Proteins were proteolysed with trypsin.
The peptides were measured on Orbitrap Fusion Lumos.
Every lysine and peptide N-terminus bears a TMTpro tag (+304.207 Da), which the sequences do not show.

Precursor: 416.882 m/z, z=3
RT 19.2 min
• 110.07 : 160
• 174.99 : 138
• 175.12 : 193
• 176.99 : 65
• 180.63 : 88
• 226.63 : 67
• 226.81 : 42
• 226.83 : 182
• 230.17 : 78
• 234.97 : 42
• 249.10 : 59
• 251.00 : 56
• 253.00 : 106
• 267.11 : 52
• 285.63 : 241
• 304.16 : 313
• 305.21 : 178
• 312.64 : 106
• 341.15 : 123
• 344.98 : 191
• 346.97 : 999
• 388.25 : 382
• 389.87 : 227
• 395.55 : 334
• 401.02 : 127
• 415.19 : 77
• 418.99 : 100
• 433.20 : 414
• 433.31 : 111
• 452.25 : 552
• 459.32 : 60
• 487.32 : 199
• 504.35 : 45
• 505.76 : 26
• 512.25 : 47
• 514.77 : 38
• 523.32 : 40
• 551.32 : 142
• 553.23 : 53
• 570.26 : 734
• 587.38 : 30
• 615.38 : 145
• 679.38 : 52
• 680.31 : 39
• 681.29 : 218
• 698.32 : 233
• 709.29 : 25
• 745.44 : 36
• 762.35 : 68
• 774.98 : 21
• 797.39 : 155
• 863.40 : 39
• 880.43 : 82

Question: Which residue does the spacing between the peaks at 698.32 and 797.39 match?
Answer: A gap of 99.07 fits valine (V), residue mass 99.07.

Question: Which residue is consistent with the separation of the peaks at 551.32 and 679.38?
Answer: The two peaks differ by 128.06; this matches glutamine (Q), residue mass 128.06.

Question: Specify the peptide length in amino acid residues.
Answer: The peptide has 7 residues.

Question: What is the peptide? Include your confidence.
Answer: M(+15.99)VQHEER
Estimated confidence: 99%

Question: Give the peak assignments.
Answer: 175.12 = y1 | 304.16 = y2 | 433.20 = y3 | 570.26 = y4 | 285.63 = y4(2+) | 698.32 = y5 | 797.39 = y6 | 452.25 = b1 | 551.32 = b2 | 679.38 = b3 | 415.19 = y3-H2O | 553.23 = y4-NH3 | 680.31 = y5-H2O | 681.29 = y5-NH3 | 341.15 = y5-NH3(2+) | 487.32 = b2-CH4SO | 615.38 = b3-CH4SO | 523.32 = a2 | 395.55 = prec-CH4SO(3+) | 249.10 = internal HE-H2O | 267.11 = internal HE | 110.07 = immonium H | 305.21 = whole tag

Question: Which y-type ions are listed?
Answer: y1, y2, y3, y4, y5 and y6.

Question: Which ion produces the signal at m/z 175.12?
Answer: At m/z 175.12: y1, corresponding to the last residue (R), charge 1+.

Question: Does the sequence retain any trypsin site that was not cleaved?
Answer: None present.